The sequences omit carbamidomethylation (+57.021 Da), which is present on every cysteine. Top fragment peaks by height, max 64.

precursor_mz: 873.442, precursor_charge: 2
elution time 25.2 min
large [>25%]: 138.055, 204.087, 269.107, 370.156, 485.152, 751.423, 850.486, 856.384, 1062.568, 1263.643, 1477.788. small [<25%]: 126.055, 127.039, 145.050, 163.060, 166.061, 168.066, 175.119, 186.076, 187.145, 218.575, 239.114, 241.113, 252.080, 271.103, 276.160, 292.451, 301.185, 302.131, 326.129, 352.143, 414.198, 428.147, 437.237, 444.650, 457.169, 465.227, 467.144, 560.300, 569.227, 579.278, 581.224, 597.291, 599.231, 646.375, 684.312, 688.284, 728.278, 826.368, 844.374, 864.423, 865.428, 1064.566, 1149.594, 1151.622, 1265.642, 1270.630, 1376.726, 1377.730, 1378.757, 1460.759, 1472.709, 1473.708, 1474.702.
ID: MHTINSPDVPSAHAIR
Match confidence: 0.99
Calculated mass: 1744.8679 Da | Matched intensity: 51% | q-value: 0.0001 | Residues whose order the peaks leave open: M1-H2, P7-D8, P10-I15
Labelled peaks:
y1: 175.119
y7: 751.423
y8: 850.486
y10: 1062.568
y11: 1149.594
y12: 1263.643
y13: 1376.726
y14: 1477.788
b2: 269.107
b3: 370.156
b5: 597.291
b6: 684.312
y14-NH3: 1460.759
b3-H2O: 352.143
b4-H2O: 465.227
b5-H2O: 579.278
a2: 241.113
p-H2O++: 864.423
internal HT: 239.114
y13 isotope: 1377.730

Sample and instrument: Enzyme used for proteolysis: trypsin. Ions fragmented via HCD.